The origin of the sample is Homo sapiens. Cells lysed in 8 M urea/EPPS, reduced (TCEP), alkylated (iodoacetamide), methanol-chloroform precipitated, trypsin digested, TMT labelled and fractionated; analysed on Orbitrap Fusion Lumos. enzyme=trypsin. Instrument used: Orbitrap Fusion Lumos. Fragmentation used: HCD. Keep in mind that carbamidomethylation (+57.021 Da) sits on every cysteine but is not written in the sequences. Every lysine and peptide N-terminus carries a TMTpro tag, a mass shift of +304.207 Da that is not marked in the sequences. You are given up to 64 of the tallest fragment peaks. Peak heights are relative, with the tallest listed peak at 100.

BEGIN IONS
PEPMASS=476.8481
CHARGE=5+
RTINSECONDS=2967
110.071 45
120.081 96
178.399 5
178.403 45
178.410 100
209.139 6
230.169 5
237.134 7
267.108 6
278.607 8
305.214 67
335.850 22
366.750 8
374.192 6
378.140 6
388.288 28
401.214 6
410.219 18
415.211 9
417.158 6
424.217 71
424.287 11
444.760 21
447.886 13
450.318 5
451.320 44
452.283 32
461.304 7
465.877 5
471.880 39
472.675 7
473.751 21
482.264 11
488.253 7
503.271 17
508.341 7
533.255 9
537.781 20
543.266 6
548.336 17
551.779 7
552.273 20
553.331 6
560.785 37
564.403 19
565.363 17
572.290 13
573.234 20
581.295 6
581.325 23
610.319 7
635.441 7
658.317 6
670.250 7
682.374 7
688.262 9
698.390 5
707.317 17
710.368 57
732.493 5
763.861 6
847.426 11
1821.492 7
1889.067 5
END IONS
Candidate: FEEHVQSVDIAAFNK plus a calcium ion in place of two protons (+37.947 Da), site not determined (90%)
From protein: Elongation factor 1-delta (EEF1D, P29692)
Position in protein: 266-280
Species: Homo sapiens
Observed mass: 2379.204 Da
Assignments: 110.071 immonium H; 120.081 immonium F; 209.139 int(HV-CO); 237.134 int(HV); 267.108 int(EH); 305.214 whole tag; 415.211 b4-H2O++; 424.217 b4++; 424.287 a1; 451.320 y1; 452.283 b1; 473.751 b5++; 537.781 b6++; 548.336 y2-NH3; 551.779 y7-H2O++; 552.273 y7-NH3++; 553.331 a2; 560.785 y7++; 565.363 y2; 572.290 b7-H2O++; 581.295 b7++; 581.325 b2; 610.319 y8++; 682.374 a3; 707.317 b9++; 710.368 b3; 763.861 b10++; 847.426 b4